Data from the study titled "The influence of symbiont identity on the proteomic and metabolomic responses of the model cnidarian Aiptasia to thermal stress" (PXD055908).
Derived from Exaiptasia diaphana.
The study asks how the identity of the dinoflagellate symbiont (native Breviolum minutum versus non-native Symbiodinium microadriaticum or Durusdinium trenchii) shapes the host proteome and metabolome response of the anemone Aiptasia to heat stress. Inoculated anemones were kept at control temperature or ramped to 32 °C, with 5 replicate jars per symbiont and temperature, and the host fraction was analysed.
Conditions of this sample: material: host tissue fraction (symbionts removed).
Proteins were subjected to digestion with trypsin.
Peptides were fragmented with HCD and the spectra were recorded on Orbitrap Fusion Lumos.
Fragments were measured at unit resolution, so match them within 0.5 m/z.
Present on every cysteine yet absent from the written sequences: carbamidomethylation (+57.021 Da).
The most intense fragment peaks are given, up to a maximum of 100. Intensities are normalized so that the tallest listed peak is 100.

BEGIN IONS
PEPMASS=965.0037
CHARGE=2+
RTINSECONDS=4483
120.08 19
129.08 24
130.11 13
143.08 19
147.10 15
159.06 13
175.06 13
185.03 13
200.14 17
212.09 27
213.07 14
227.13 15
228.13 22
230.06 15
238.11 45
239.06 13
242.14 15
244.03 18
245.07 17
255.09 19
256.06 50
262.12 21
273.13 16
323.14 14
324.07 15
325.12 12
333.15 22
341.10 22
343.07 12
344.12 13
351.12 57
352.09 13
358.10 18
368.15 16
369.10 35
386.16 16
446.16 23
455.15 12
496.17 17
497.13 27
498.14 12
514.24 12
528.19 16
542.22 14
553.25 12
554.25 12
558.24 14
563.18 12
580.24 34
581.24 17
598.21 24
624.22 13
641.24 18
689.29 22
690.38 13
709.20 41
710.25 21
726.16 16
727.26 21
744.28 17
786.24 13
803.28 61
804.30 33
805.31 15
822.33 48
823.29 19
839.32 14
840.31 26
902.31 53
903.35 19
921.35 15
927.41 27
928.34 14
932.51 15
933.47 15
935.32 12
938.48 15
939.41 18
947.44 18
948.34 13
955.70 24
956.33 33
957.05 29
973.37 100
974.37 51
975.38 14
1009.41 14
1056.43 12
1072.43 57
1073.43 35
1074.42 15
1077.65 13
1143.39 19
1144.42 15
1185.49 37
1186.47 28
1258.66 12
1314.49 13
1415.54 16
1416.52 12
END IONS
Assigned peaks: none made
Rank 1: unknown
Observed mass: 1927.993 Da